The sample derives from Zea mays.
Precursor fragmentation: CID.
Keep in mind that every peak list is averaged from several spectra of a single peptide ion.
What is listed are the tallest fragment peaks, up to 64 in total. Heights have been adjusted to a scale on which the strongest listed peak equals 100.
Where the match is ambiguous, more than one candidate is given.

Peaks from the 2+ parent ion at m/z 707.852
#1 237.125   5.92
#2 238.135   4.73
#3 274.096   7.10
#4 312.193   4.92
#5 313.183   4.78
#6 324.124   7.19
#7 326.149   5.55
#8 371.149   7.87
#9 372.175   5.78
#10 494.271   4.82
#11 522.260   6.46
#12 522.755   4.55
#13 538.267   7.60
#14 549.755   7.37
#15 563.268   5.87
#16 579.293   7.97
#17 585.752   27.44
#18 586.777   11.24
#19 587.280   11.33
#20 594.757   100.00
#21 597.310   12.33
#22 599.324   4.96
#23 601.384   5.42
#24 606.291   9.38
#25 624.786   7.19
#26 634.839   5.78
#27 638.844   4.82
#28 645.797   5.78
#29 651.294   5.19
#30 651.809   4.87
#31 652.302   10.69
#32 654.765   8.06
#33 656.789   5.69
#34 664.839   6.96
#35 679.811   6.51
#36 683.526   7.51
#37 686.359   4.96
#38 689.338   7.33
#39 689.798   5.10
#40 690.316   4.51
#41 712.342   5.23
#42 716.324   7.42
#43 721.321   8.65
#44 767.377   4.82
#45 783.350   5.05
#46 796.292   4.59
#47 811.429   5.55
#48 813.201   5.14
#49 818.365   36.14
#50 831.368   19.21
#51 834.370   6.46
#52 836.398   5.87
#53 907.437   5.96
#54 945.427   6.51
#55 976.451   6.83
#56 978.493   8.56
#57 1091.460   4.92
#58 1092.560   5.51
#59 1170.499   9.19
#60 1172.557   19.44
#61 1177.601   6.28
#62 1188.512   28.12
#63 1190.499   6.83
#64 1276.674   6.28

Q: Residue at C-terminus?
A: R = arginine.

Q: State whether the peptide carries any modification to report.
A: The answer is no.

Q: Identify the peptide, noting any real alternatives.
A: IEEVLDHAFEGR (prob. 99%)

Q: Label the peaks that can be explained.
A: {"b3": 372.175, "y9(2+)": 522.260, "y9(2+) M+1": 522.755, "y5": 579.293, "y10(2+)": 586.777, "y10(2+) M+1": 587.280, "y11(2+)": 651.294, "y6": 716.324, "b7-18": 818.365, "y7": 831.368, "b7": 836.398, "b8": 907.437, "y10": 1172.557}

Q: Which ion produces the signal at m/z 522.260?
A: The peak at m/z 522.260 comes from y9(2+), that is, the last 9 residues (VLDHAFEGR), charge 2+.

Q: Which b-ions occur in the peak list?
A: b3, b7 and b8.

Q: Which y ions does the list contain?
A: y5, y6, y7, y9, y10 and y11.